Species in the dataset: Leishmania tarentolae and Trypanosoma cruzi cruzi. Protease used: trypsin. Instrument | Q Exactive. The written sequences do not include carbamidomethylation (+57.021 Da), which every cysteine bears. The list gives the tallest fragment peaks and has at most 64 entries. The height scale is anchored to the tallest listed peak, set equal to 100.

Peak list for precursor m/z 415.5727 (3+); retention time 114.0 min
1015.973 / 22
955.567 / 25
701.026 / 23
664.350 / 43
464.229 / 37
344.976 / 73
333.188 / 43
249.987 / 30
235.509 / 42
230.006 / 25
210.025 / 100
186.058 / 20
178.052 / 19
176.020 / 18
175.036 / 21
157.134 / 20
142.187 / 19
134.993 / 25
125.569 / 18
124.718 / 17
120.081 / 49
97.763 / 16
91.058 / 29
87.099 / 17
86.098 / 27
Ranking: {"ALVTPVSLMSAR": 0.90}
PTMs: none; Elemental formula: C54H97N15O16S; Precursor error: +0.3 ppm; Explained intensity: 22%; Bond coverage: 3 of 11; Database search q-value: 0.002; Precursor neutral mass: 1243.696 Da
Annotation: 333.188 y3; 464.229 y4; 664.350 y6; 157.134 a2; 86.098 L/I immonium